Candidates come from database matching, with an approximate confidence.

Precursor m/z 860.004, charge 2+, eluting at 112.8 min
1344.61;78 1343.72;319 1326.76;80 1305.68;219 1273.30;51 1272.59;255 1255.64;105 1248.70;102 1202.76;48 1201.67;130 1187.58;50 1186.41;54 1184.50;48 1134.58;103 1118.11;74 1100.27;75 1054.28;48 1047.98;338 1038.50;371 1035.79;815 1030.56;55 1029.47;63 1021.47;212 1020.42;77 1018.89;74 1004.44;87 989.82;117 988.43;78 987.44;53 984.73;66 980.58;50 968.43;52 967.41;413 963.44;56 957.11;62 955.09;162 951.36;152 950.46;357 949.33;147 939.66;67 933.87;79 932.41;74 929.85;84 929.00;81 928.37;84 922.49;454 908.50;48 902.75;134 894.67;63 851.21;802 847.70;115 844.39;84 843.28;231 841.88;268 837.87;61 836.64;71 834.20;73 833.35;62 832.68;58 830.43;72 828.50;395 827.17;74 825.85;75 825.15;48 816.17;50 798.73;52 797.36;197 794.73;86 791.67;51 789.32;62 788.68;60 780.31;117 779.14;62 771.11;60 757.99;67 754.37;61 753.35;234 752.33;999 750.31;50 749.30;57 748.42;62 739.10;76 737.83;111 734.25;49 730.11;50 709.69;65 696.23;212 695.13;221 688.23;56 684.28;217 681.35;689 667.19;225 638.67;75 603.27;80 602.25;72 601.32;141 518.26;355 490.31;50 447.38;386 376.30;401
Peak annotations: 376.30 -> y1, 447.38 -> y2, 518.26 -> y3, 667.19 -> b7-NH3, 681.35 -> y4, 684.28 -> b7, 752.33 -> y5, 753.35 -> y5 iso1, 780.31 -> b8-NH3, 797.36 -> b8, 851.21 -> precursor-H2O++, 922.49 -> y7, 950.46 -> b10-NH3, 951.36 -> b10-NH3 iso1, 967.41 -> b10, 968.43 -> b10 iso1, 1020.42 -> b11-H2O, 1021.47 -> b11-NH3, 1038.50 -> b11, 1134.58 -> y9, 1184.50 -> b12-NH3, 1201.67 -> b12, 1202.76 -> b12 iso1, 1248.70 -> y10, 1255.64 -> b13-NH3, 1272.59 -> b13, 1305.68 -> y11, 1343.72 -> b14, 1344.61 -> b14 iso1
Possible sequences:
  NVSLGNVLAVAYAAK[+229.1629] (confidence 99%)
Matched intensity: 53%
Backbone bonds with an ion: 10 of 14
Precursor neutral mass: 1717.993 Da
Residues whose order the peaks leave open: N1-L4, A9-V10

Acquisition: Species: Mus musculus. Liver proteomes from male and female mice of 58 Collaborative Cross inbred strains were profiled to study genetic and sex regulation of protein abundance and map protein QTLs. Samples were multiplexed in twelve TMT11plex sets with a pooled reference channel, each fractionated before LC-MS/MS. Recorded for this sample: material: liver; strain: Collaborative Cross inbred strains (mixed); mixed: 10 Collaborative Cross mice of both sexes plus pooled reference channel. Protease: trypsin. Spectra from Orbitrap Fusion Lumos, fragmentation method CID. Fragment m/z values are accurate only to about 0.5.